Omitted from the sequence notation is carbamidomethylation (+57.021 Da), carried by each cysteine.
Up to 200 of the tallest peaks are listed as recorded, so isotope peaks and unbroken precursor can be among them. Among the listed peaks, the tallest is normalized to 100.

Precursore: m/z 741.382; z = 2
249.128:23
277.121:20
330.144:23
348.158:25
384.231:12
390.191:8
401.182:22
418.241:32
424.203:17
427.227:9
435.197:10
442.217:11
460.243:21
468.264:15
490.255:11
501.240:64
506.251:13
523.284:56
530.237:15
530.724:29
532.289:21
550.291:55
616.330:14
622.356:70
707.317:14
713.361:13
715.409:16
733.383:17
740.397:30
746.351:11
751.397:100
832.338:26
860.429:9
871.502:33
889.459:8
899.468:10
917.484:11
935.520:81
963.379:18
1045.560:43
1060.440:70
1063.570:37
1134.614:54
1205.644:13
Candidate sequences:
1. EFAAQK(prop)EGFTAVK (prob. 0.90)
Mods: propionylation on K6
Chemical formula: C68H104N16O21
Monoisotopic mass: 1480.7562 Da
Intensity explained: 53%
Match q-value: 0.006
Observed mass: 1480.749 Da
Peak identities:
- 622.36: y6
- 751.40: y7
- 935.52: y8
- 468.26: y8 2+
- 1063.57: y9
- 532.29: y9 2+
- 1134.61: y10
- 1205.64: y11
- 277.12: b2
- 348.16: b3
- 860.43: b7
- 733.38: y7-H2O
- 1045.56: y9-H2O
- 523.28: y9-H2O 2+
- 330.14: b3-H2O
- 401.18: b4-H2O
- 713.36: b6-H2O
- 249.13: a2

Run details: The protease used was trypsin.